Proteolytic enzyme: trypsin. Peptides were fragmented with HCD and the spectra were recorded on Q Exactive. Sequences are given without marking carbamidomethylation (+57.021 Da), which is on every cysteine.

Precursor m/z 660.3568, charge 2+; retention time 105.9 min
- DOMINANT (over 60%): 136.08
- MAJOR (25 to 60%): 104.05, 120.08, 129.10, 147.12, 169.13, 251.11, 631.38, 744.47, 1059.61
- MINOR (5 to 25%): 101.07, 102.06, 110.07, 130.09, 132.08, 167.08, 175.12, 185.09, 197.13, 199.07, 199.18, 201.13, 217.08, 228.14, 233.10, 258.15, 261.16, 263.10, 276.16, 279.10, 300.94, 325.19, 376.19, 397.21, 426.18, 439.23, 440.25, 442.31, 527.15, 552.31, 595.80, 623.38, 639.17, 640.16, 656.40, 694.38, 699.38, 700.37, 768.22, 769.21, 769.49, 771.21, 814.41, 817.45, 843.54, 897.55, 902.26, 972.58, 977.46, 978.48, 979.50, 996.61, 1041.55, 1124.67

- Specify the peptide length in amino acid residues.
  Peptide length = 11 residues.

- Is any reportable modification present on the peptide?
  None to report.

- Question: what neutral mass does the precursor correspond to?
  Take the m/z, subtract 1.00728, multiply what remains by 2, and you get 1318.699 Da.

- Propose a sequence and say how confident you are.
  EMSEVLTEILR (firm)

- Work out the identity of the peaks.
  {"102.06": "a1", "104.05": "immonium M", "175.12": "y1", "233.10": "a2", "631.38": "y5", "744.47": "y6", "843.54": "y7", "972.58": "y8", "1059.61": "y9"}

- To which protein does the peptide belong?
  Mitochondrial import inner membrane translocase subunit TIM44 (TIMM44, O43615), residues 295 to 305.

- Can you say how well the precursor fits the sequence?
  The mass error is +14.2 ppm, as the calculated m/z is 660.3474.

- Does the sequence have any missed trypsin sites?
  Missed cleavages: none.

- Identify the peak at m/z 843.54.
  The ion at m/z 843.54 is y7, corresponding to the last 7 residues (VLTEILR), charge 1+.